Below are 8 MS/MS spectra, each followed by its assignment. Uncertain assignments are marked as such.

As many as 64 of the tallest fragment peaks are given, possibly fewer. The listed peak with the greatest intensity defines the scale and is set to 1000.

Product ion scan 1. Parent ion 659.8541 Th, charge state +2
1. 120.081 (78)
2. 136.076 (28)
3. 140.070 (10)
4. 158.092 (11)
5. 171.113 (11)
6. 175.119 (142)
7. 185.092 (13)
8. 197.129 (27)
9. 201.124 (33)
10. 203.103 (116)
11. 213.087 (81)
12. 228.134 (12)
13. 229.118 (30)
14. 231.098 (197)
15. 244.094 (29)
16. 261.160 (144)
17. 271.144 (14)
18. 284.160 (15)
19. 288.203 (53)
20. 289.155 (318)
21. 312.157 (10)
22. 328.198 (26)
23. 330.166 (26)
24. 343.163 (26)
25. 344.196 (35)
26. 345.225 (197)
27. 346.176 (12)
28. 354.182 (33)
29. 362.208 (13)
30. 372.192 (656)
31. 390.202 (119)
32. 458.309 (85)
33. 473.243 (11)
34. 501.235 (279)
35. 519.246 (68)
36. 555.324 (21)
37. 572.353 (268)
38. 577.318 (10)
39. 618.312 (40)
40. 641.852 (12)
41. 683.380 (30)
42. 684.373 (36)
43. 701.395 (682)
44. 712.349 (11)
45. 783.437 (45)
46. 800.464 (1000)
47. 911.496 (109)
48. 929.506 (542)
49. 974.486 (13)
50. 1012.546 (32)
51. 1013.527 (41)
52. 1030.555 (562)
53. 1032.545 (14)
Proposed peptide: [+27.9949]-FITEVENLGLR
Assignment confidence: leaning
Also possible: none close
Ion assignments: 120.08 imm F, 158.09 y1-NH3, 171.11 internal LG, 175.12 y1, 201.12 internal EV-CO, 203.10 internal TE-CO, 213.09 internal TE-H2O, 228.13 internal NL, 229.12 internal EV, 231.10 internal TE, 244.09 internal EN, 261.16 a2, 271.14 b2-H2O, 288.20 y2, 289.16 b2, 312.16 internal TEV-H2O, 328.20 y3-NH3, 330.17 internal TEV, 343.16 internal VEN, 345.23 y3, 362.21 a3, 372.19 b3-H2O, 390.20 b3, 458.31 y4, 501.24 b4-H2O, 519.25 b4, 555.32 y5-NH3, 572.35 y5, 618.31 b5, 683.38 y6-H2O, 684.37 y6-NH3, 701.40 y6, 783.44 y7-NH3, 800.46 y7, 911.50 y8-H2O, 929.51 y8, 974.49 b8, 1012.55 y9-H2O, 1013.53 y9-NH3, 1030.56 y9

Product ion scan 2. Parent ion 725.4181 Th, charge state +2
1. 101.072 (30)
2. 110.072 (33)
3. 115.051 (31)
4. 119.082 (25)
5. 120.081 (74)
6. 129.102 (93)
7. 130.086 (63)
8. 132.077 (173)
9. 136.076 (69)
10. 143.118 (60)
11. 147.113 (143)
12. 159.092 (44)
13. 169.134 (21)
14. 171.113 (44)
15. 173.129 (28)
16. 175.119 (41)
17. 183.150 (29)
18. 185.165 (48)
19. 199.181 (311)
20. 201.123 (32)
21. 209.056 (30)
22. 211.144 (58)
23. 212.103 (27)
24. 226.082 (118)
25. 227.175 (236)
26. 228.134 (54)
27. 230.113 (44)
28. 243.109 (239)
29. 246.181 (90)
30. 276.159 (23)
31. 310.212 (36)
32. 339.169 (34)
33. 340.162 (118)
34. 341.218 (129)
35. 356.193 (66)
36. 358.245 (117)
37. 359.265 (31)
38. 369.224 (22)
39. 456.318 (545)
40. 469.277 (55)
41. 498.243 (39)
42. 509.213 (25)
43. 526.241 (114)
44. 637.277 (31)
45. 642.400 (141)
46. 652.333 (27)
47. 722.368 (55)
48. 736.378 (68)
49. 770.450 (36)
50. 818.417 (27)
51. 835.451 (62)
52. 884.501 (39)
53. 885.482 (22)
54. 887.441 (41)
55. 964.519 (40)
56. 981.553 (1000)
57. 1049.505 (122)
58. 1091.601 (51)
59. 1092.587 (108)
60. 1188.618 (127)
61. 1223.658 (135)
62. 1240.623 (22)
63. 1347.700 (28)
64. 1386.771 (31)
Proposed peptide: no peptide assigned

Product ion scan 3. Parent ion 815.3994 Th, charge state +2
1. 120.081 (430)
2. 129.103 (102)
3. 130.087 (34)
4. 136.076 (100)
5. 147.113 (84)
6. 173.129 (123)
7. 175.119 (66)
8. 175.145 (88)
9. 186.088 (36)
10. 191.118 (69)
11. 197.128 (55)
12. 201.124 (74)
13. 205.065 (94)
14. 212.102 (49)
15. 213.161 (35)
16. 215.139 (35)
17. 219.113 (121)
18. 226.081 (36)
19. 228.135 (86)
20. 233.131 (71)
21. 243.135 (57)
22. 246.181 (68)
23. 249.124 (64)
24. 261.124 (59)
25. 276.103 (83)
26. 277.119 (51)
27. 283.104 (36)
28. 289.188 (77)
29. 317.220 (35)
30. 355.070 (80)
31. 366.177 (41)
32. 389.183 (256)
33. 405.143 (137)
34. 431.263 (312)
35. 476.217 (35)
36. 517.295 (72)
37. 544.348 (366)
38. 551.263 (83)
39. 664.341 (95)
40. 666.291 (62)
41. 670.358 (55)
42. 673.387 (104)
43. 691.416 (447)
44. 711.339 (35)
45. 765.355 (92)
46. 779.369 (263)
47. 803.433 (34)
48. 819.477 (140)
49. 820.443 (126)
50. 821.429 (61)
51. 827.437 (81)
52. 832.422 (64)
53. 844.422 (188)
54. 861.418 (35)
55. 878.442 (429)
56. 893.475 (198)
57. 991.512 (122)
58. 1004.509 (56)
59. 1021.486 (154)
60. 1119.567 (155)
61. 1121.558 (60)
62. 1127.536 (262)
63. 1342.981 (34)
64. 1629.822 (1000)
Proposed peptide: AFFENQGYGVDIAAK
Assignment confidence: fairly confident
Also possible: none close
Monoisotopic mass: 1628.7835 Da
Cleavages seen: 6 of 14
Protein: NmrA-like domain-containing protein (SMACR_05656, A0A8S8ZG92)
Position in protein: 270-284
Taxon: Sordaria macrospora
Termini: one end was not made by the enzyme
Ion assignments: 120.08 imm F, 129.10 y1-H2O, 130.09 y1-NH3, 136.08 imm Y, 147.11 y1, 191.12 a2, 201.12 y2-NH3, 219.11 b2, 289.19 y3, 517.30 y5, 673.39 y7, 893.48 y9, 1004.51 y10-NH3

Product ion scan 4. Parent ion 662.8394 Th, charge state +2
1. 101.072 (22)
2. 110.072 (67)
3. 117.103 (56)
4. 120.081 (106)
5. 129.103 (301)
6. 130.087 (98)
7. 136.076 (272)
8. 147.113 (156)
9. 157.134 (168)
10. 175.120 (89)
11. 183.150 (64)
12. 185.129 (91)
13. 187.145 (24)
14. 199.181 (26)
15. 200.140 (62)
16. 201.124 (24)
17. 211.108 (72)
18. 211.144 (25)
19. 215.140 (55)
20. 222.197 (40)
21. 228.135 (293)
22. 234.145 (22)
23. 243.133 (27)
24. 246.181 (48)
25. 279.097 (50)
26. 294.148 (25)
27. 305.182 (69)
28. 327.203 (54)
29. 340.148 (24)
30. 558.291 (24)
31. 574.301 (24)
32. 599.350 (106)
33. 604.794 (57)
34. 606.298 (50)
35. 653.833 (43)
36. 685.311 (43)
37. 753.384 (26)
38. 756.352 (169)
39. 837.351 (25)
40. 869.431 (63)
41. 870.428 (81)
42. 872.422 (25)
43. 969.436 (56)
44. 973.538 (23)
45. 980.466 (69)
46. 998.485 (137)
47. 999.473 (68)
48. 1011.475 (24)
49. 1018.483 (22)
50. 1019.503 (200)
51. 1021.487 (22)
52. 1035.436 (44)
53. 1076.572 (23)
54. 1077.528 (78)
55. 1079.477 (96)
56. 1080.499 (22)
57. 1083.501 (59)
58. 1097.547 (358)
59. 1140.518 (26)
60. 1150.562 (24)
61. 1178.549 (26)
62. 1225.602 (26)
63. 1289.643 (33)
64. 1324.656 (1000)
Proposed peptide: VQVELAAATDASK and a sodium ion in place of a proton (+21.982 Da), position not fixed by the fragments
Assignment confidence: fairly confident
Also possible: none close
Protein: Endoplasmic reticulum transmembrane protein (SMACR_05764, A0A8S8ZNT9)
Position in protein: 72-84
Taxon: Sordaria macrospora
Ion assignments: 101.07 imm Q, 129.10 y1-H2O, 130.09 y1-NH3, 147.11 y1, 200.14 a2, 211.11 b2-NH3, 228.14 b2, 234.15 y2, 305.18 y3, 327.20 b3, 604.79 y12-NH3(2+), 653.83 p-H2O(2+), 685.31 y7, 756.35 y8, 869.43 y9, 980.47 y10-H2O, 998.49 y10, 1097.55 y11, 1225.60 y12

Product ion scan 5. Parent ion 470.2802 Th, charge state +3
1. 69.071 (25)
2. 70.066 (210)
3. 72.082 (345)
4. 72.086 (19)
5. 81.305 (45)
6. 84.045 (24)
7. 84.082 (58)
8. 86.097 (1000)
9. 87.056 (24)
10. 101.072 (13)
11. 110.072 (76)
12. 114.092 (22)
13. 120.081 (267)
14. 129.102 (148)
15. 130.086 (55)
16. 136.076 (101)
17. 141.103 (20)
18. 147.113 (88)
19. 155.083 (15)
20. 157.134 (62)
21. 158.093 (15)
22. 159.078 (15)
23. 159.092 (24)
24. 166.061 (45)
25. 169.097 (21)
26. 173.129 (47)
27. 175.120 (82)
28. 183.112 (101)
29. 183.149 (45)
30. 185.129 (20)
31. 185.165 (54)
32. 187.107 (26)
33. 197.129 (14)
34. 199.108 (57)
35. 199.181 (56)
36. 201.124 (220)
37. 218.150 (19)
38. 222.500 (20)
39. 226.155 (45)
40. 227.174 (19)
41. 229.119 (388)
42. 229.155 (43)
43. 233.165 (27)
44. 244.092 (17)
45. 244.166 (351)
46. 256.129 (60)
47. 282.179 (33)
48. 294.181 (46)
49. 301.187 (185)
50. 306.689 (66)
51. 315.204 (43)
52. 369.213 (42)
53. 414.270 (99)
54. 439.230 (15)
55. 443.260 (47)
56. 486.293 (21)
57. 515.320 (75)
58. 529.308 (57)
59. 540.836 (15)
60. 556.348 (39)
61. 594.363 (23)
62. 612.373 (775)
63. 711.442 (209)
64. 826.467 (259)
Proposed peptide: SVKFYLRAPQAK with an M+1 precursor
Assignment confidence: doubtful
Also possible: none close
Ion assignments: 70.07 imm P, 72.08 imm V, 84.05 imm Q-NH3, 84.08 imm K-NH3, 86.10 imm L/I, 101.07 imm Q, 120.08 imm F, 129.10 y1-H2O, 130.09 y1-NH3, 136.08 imm Y, 147.11 y1, 169.10 b2-H2O, 187.11 b2, 201.12 y2-NH3, 218.15 y2, 315.20 b3, 439.23 internal KFY, 443.26 y4

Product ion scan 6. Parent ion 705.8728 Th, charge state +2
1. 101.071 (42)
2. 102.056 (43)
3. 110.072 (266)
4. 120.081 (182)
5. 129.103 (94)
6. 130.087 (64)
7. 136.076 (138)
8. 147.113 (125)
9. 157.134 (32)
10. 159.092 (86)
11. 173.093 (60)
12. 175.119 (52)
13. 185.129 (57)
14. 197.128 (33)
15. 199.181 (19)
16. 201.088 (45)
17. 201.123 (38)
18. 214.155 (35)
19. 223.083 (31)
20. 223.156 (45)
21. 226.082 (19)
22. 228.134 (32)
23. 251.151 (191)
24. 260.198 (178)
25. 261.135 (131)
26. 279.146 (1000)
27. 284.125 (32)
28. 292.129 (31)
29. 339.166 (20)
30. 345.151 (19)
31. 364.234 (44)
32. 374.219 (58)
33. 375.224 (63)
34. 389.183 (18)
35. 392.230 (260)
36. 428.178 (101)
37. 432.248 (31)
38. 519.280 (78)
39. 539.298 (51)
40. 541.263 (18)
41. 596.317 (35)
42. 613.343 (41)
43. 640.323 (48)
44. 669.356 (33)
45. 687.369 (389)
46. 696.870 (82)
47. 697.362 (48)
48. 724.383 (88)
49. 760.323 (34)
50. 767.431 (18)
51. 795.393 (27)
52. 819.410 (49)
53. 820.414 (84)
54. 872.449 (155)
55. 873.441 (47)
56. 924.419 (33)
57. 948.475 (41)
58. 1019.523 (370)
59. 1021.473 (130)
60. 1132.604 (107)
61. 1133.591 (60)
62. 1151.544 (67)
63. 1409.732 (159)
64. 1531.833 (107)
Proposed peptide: [+27.9949]-IHIFGQPASGDLK
Assignment confidence: fairly confident
Also possible: none close
Monoisotopic mass: 1409.7303 Da
Cleavages seen: 10 of 12
Protein: PHO88 protein (SMACR_08796, A0A8S8ZDN2)
Position in protein: 140-152
Taxon: Sordaria macrospora
Ion assignments: 101.07 imm Q, 110.07 imm H, 120.08 imm F, 129.10 y1-H2O, 130.09 y1-NH3, 147.11 y1, 251.15 a2, 260.20 y2, 261.14 b2-H2O, 279.15 b2, 364.23 a3, 374.22 b3-H2O, 375.22 y3, 392.23 b3, 428.18 internal PASGD, 432.25 y4, 519.28 y5, 539.30 b4, 541.26 internal PASGDL, 596.32 b5, 669.36 y7-H2O, 687.37 y7, 696.87 p-H2O(2+), 697.36 p-NH3(2+), 724.38 b6, 872.45 y9, 1019.52 y10, 1132.60 y11, 1151.54 b11

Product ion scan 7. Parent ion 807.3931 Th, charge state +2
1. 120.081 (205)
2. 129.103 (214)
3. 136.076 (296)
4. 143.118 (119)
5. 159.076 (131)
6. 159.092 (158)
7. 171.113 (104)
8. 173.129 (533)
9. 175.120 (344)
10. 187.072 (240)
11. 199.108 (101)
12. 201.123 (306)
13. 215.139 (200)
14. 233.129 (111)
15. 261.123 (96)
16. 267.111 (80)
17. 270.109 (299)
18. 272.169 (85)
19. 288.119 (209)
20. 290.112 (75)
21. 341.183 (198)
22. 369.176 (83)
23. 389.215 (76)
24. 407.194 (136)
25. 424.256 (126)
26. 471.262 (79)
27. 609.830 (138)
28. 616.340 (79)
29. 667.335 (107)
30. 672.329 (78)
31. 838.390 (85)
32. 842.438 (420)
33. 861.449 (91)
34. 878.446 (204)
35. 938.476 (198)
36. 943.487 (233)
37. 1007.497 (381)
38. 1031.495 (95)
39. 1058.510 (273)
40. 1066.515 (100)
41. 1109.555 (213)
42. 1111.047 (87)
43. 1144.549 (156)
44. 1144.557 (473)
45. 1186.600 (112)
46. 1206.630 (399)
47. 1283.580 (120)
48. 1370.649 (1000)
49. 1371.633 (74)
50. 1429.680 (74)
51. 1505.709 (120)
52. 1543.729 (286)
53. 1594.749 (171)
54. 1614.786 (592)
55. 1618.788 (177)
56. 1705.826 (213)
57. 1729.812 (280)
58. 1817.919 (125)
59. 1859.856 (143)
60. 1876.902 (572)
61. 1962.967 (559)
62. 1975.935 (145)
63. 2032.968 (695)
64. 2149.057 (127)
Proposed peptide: EIPEHEFQEWLR with an M+1 precursor
Assignment confidence: leaning
Also possible: none close
Ion assignments: 120.08 imm F, 159.09 imm W, 175.12 y1, 215.14 a2, 878.45 y6, 1007.50 y7, 1144.56 y8, 1370.65 y10

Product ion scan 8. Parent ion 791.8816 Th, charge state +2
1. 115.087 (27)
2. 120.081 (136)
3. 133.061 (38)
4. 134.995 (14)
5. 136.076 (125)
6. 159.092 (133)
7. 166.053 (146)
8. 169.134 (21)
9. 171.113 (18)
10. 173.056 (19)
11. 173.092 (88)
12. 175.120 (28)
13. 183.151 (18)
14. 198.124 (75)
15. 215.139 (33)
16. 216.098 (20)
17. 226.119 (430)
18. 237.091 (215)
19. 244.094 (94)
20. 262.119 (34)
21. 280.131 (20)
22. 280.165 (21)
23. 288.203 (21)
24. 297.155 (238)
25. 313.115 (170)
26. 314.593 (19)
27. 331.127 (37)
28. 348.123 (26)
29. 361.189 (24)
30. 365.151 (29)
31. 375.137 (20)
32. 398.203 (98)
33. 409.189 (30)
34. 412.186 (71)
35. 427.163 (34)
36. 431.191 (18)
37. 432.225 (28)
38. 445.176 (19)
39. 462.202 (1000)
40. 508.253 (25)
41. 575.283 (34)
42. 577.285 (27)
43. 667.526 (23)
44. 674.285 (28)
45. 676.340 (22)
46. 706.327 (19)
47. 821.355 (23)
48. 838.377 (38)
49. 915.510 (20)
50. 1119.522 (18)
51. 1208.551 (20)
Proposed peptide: DQSVFNFVAIPQAM[+15.9949]
Assignment confidence: confident
Also possible: none close
Monoisotopic mass: 1581.7497 Da
Cleavages seen: 8 of 13
Protein: Squalene synthase (SMACR_07413, A0A8S8ZKQ9)
Position in protein: 292-305
Taxon: Sordaria macrospora
Termini: one end was not made by the enzyme
Ion assignments: 120.08 imm F, 166.05 y1, 171.11 internal VA, 173.09 y2-CH4SO, 198.12 internal PQ-CO, 216.10 a2, 226.12 internal PQ, 237.09 y2, 244.09 b2, 262.12 internal FN, 297.16 internal PQA, 313.12 b3-H2O, 331.13 b3, 348.12 y3-NH3, 361.19 internal VFN, 365.15 y3, 398.20 y4-CH4SO, 409.19 internal FNF, 412.19 b4-H2O, 432.23 internal NFVA, 445.18 y4-NH3, 462.20 y4, 508.25 internal VFNF, 575.28 y5, 674.29 b6-NH3, 821.36 b7-NH3, 838.38 b7

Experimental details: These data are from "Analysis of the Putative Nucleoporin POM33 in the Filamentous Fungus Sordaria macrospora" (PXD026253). Sample from Sordaria macrospora. Peptides were generated by digestion with trypsin. MS used: Q Exactive HF. Fragments with a clear isotope pattern were recalculated as singly charged ions.